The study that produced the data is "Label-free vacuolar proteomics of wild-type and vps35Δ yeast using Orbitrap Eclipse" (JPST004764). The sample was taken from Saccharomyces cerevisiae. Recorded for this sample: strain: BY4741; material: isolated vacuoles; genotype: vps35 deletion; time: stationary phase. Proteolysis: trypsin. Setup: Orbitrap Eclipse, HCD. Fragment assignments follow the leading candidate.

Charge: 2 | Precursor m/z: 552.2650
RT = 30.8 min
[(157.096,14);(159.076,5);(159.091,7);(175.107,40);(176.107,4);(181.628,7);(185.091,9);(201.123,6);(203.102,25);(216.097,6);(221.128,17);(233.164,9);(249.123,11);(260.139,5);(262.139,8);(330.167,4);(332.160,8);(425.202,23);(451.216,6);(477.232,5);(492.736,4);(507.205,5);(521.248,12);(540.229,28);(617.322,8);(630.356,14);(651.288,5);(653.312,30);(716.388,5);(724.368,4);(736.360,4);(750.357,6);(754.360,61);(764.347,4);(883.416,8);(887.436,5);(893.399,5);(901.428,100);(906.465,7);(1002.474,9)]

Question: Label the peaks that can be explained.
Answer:
- 262.139: y2
- 425.202: y3
- 540.229: y4
- 653.312: y5
- 754.360: y6
- 901.428: y7
- 1002.474: y8
- 203.102: b2
- 451.216: b4
- 883.416: y7-H2O
- 492.736: y8-H2O 2+
- 185.091: b2-H2O
- 332.160: b3-H2O
- 175.107: a2
- 221.128: int TF-CO
- 249.123: int TF
- 330.167: int TID
- 477.232: int FTID
- 507.205: int IDYD

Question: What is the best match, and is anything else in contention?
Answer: TTFTIDYDK
Estimated probability: 99%

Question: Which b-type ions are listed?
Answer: b2 and b4.

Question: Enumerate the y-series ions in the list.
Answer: y2, y3, y4, y5, y6, y7 and y8.

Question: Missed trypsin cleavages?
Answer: None.

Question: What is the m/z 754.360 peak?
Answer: m/z: 754.360 | Ion: y6 | Description: the last 6 residues (TIDYDK), charge 1+